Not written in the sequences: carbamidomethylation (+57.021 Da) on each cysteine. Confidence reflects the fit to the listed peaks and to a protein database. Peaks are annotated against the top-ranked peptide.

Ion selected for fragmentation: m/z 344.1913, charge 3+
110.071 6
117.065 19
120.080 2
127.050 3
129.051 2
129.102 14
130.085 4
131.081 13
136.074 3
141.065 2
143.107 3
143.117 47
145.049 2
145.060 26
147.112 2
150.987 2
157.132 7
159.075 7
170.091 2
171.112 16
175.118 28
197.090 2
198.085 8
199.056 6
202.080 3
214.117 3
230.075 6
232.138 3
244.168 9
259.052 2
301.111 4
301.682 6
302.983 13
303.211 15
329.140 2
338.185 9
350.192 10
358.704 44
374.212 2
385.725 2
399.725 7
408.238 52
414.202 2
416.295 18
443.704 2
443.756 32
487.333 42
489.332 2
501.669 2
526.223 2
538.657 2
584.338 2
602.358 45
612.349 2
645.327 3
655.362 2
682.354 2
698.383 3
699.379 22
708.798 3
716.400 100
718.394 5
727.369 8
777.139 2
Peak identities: 117.065 a2; 127.050 b2-H2O; 131.081 int(SA-CO); 141.065 int(SA-H2O); 143.117 int(AV-CO); 145.060 b2; 159.075 int(SA); 171.112 int(AV); 175.118 y1; 198.085 b3-H2O; 202.080 int(ND-CO); 214.117 int(VN); 230.075 int(ND); 244.168 y4++; 301.111 int(NDA); 301.682 y5++; 303.211 y2; 338.185 prec-H2O+++; 350.192 y6-NH3++; 358.704 y6++; 399.725 y7-NH3++; 408.238 y7++; 416.295 y3; 443.756 y8++; 487.333 y4; 526.223 b6-H2O; 602.358 y5; 699.379 y6-NH3; 716.400 y6
Proposed sequence: GSAVNDALKR - near certain
Theoretical neutral mass: 1029.5567 Da | Intensity explained: 83% | Bonds covered: 8 of 9

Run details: The sample analysed here came from Homo sapiens. Fragment ions were generated by HCD.